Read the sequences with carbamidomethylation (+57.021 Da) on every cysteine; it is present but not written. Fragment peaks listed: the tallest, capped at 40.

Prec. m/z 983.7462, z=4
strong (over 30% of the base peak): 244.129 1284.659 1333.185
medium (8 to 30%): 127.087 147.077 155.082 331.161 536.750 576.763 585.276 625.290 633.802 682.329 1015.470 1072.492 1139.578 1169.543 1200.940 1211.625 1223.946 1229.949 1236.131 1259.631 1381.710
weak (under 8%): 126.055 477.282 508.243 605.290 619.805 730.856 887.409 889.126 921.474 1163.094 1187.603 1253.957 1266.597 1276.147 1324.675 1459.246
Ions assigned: 147.077 (y1), 244.129 (y2), 331.161 (y3), 1187.603 (y24^2+), 1236.131 (y25^2+), 1284.659 (y26^2+), 1333.185 (y27^2+), 889.126 (y27^3+), 1381.710 (y28^2+), 921.474 (y28^3+), 1259.631 (y38^3+), 155.082 (b2), 887.409 (b9), 1015.470 (b10), 1072.492 (b11), 536.750 (b11^2+), 1169.543 (b12), 585.276 (b12^2+), 1266.597 (b13), 633.802 (b13^2+), 682.329 (b14^2+), 730.856 (b15^2+), 1200.940 (b37^3+), 1229.949 (b38^3+), 1276.147 (y26-NH3^2+), 1324.675 (y27-NH3^2+), 576.763 (b12-NH3^2+), 625.290 (b13-NH3^2+), 127.087 (a2), 477.282 (int(PPPGK))
Plausible peptides:
  GPPQQGGHQQGPPPPPPGKPQGPPPQGGRPQGPPQGQSPQ as its M+1 isotope (90%)
PTMs: none | Formula: C171H260N56O52 | Monoisotopic mass: 3929.9422 Da | Intensity explained: 88% | Protein: Salivary acidic proline-rich phosphoprotein 1/2 (PRH1, P02810) | Protein positions: 127-166 | Measured neutral mass: 3930.956 Da (M+1 peak)

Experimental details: Organism(s): Homo sapiens. Recorded for this sample: material: stimulated saliva; extract: LysC and trypsin digest; method: nano-LC C18 reversed phase, Q Exactive HF, top12 DDA HCD. Fragmentation: HCD.